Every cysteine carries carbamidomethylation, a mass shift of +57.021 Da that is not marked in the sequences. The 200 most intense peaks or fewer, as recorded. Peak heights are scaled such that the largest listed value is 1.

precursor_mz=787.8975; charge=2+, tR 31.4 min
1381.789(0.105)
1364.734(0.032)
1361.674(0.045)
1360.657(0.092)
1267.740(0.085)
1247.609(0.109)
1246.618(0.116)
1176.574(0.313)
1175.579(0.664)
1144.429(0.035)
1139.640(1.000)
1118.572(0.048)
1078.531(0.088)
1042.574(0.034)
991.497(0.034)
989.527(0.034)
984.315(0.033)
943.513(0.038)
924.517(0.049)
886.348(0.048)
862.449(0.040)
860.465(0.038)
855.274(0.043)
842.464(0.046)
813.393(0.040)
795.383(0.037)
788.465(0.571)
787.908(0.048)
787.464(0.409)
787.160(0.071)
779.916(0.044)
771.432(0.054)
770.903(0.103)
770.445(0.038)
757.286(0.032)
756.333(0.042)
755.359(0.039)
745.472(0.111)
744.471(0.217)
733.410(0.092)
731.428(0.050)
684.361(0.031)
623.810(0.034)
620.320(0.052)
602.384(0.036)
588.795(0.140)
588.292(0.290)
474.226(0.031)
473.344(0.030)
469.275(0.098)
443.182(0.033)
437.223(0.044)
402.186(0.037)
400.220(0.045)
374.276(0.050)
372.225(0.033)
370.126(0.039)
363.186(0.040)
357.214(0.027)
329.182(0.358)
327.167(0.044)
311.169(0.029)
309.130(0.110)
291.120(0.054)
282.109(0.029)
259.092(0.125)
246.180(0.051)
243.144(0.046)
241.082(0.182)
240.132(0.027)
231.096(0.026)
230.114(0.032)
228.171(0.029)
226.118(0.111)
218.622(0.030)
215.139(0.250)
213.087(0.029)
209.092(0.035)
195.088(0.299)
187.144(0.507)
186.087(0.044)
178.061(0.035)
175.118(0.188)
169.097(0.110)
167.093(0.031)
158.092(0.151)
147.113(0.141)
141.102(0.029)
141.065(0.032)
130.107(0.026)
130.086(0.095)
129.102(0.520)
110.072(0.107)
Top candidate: TLNAPSEELKESEK 0.99
Calculated mass: 1573.7835 Da
Precursor error: -2.0 ppm
Bonds covered: 10 of 13
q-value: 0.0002
Source protein: Dedicator of cytokinesis 1 (DPMN_068051, A0A9D3Z0D1)
Protein positions: 1122-1135
Matched peaks:
  147.113 y(1)
  363.186 y(3)
  620.320 y(5)
  733.410 y(6)
  862.449 y(7)
  991.497 y(8)
  1078.531 y(9)
  1175.579 y(10)
  588.292 y(10)²⁺
  1246.618 y(11)
  623.810 y(11)²⁺
  1360.657 y(12)
  215.139 b(2)
  329.182 b(3)
  400.220 b(4)
  129.102 y(1)-H2O
  130.086 y(1)-NH3
  474.226 y(4)-H2O
  311.169 b(3)-H2O
  187.144 a(2)
  372.225 a(4)
  684.361 int PSEELK
  130.107 y(1)-H2O+i
  588.795 y(10)²⁺+i
  1176.574 y(10)+i
Another precursor seems to contribute: GHNKPVTALALSPDR [z=2] - y(1) 175.118, b(2) 195.088, b(3) 309.130, b(4) 437.223, y(7) 771.432, y(11) 1139.640, y(12) 1267.740

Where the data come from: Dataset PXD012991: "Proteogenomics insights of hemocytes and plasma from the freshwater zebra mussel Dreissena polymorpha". Sample from Dreissena polymorpha. Proteolysis was carried out with trypsin. Spectra were acquired on Q Exactive.